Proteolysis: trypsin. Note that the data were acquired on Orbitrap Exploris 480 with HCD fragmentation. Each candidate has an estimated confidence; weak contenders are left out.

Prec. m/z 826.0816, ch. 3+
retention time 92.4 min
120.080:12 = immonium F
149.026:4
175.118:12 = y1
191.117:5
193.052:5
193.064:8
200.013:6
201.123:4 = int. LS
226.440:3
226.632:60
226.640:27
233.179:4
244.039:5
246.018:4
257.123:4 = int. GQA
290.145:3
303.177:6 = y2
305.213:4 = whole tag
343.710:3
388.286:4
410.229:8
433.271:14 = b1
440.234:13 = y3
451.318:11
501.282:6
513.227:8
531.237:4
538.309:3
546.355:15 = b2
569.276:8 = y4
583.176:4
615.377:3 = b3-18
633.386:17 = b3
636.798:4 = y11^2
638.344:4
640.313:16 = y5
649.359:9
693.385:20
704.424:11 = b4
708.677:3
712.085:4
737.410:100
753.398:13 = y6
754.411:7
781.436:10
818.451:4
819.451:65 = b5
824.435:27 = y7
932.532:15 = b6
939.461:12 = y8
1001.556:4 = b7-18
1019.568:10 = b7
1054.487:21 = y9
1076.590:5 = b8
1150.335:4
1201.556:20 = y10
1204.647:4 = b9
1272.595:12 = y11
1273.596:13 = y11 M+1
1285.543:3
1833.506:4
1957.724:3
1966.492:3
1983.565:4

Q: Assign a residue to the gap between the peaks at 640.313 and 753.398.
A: The residue mass of leucine or isoleucine (L/I) is 113.084, which matches the gap of 113.085.

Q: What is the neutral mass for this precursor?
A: 2475.223 Da, where the mass equals 3 times (m/z − 1.00728).

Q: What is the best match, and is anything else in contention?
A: (+304.21)-QLSADLSGQAFDDALAEHQR, probability 99%